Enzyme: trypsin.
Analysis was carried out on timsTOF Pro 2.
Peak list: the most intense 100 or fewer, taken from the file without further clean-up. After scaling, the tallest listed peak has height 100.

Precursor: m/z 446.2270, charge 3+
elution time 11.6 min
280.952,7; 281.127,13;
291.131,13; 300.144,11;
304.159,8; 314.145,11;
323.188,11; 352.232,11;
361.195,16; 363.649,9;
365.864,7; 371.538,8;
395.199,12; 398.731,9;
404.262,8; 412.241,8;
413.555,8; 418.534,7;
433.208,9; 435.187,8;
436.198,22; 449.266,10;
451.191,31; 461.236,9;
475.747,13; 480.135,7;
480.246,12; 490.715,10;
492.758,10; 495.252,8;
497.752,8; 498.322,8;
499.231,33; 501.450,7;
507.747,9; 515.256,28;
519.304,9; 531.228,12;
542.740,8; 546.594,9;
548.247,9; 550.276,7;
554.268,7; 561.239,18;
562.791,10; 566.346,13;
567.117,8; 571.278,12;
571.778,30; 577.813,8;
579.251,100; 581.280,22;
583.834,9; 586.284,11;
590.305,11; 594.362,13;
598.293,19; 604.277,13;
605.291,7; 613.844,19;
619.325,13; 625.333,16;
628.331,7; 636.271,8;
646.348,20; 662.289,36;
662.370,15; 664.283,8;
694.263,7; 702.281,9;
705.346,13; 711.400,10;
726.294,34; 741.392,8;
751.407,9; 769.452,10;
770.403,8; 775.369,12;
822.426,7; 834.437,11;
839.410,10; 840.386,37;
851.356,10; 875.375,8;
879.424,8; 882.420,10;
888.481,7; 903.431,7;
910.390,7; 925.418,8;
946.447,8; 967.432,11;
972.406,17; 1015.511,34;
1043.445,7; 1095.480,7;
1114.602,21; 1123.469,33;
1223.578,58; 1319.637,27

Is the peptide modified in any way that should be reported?
Yes. Present: oxidation on M6 and oxidation on M8.

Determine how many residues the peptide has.
10 amino acid residues.

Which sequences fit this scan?
LKQQLM[Oxidation]QM[Oxidation]ER, probability 99%

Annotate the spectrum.
y2	304.159
y3	451.191
y4	579.251
y5	726.294
y5++	363.649
y7	967.432
y8	1095.480
y8++	548.247
y9	1223.578
y4-CH4SO	515.256
y4-H2O	561.239
y4-H2O++	281.127
y5-CH4SO	662.289
y6-CH4SO	775.369
y7-CH4SO	903.431
b3-H2O	352.232
b5-NH3	594.362
b6-NH3	741.392
b8-H2O	1015.511